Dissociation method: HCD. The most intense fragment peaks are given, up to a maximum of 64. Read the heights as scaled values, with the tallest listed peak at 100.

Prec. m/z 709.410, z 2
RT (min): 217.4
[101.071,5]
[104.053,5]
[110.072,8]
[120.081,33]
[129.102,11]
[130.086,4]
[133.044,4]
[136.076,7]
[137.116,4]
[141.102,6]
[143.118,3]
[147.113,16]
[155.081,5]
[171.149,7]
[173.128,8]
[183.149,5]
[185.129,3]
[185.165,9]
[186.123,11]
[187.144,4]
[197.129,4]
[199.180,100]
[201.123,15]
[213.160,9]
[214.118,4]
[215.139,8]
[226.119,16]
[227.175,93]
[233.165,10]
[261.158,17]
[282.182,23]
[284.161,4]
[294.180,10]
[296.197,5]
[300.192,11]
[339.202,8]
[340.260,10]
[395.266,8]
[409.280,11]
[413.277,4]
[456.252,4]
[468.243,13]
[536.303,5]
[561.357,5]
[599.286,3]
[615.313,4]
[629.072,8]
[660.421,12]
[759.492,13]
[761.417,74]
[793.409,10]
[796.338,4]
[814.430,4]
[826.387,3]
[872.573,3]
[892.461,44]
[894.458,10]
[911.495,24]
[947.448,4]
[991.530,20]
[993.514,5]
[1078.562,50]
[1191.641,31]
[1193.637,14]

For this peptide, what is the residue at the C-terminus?
K, that is, lysine.

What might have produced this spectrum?
LLLSVMPQLEFK
Probability correct: 99%

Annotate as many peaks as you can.
199.180 [a2], 227.175 [b2], 761.417 [y6], 1078.562 [y9], 892.461 [y7], 120.081 [imm. F], 1191.641 [y10], 282.182 [int. LSV-H2O], 991.530 [y8], 147.113 [y1], 226.119 [int. PQ], 201.123 [int. LS], 468.243 [int. PQLE], 129.102 [y1-H2O], 300.192 [int. LSV], 409.280 [b4-H2O], 340.260 [b3], 294.180 [y2], 339.202 [int. PQL], 173.128 [int. LS-CO], 536.303 [y4], 101.071 [imm. Q], 104.053 [imm. M], 615.313 [int. PQLEF], 130.086 [y1-NH3], 413.277 [int. LLSV]

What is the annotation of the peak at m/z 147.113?
The signal at m/z 147.113 corresponds to y1, namely the last residue (K), charge 1+.

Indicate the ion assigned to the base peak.
That peak, m/z 199.180, is a2: the first 2 residues (LL), charge 1+, minus CO.